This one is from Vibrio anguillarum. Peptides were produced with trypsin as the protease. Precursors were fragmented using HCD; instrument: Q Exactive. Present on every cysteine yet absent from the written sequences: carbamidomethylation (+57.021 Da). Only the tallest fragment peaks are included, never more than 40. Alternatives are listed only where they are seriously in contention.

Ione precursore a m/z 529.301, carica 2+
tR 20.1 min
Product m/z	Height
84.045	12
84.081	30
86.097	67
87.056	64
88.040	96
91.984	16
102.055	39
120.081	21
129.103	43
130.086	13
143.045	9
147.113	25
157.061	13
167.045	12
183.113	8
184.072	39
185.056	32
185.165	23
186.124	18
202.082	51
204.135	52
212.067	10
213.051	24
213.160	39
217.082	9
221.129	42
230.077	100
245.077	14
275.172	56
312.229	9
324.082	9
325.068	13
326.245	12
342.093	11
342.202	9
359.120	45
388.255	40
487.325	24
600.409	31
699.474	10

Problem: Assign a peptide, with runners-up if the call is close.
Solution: NDEVIVLAGK - firm

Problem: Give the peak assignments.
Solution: 147.113 [y1]; 204.135 [y2]; 275.172 [y3]; 388.255 [y4]; 487.325 [y5]; 600.409 [y6]; 699.474 [y7]; 230.077 [b2]; 359.120 [b3]; 129.103 [y1-H2O]; 130.086 [y1-NH3]; 186.124 [y2-H2O]; 212.067 [b2-H2O]; 213.051 [b2-NH3]; 342.093 [b3-NH3]; 87.056 [a1]; 202.082 [a2]; 185.165 [internal VI-CO]; 213.160 [internal VI]; 217.082 [internal DE-CO]; 245.077 [internal DE]; 312.229 [internal VIV]; 326.245 [internal IVL]; 342.202 [internal EVI]; 84.045 [immonium E-H2O]; 84.081 [immonium K-NH3]; 86.097 [immonium L/I]; 88.040 [immonium D]; 102.055 [immonium E]

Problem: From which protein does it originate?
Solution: Large ribosomal subunit protein uL24 (rplX, A0A191W6I7), residues 8 to 17.